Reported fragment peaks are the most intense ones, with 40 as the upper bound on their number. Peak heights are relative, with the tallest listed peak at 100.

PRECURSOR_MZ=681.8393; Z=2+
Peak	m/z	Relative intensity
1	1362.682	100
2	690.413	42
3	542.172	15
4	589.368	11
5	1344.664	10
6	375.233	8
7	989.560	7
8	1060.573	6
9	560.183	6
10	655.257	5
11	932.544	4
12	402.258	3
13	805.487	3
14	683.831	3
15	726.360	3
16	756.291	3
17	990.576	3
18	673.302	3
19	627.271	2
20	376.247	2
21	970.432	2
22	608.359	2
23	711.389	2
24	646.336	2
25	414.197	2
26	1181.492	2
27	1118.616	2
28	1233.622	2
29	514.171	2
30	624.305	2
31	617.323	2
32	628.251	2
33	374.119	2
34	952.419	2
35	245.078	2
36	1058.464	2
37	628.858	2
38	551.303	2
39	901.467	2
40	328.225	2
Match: EDEGEITK[hydroxyisobutyryl]SLR (90%)
PTMs: hydroxyisobutyrylation on K8
Molecular formula: C56H95N15O24
Calculated mass: 1361.6674 Da
Bonds covered: 8 of 10
Organism: Mus musculus
Precursor neutral mass: 1361.664 Da
Annotation: 1362.682 = prec | 690.413 = y5 | 542.172 = b5-18 | 589.368 = y4 | 375.233 = y3 | 989.560 = y8 | 560.183 = b5 | 655.257 = b6-18 | 932.544 = y7 | 402.258 = y6(2+) | 756.291 = b7-18 | 970.432 = b8-18 | 1118.616 = y9 | 1233.622 = y10 | 617.323 = y10(2+) | 374.119 = b3 | 245.078 = b2 | 1058.464 = b9-17 | 551.303 = y9-17(2+)

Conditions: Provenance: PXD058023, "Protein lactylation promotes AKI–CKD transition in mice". Material from Mus musculus was analysed. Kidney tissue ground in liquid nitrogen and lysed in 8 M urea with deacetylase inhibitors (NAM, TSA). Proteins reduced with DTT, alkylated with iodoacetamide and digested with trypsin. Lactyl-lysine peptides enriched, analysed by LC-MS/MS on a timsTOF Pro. Sample details: material: kidney. The sample was digested using trypsin. For these measurements the instrument was timsTOF Pro. Where isotope peaks gave a fragment's charge, it was converted to its singly charged m/z.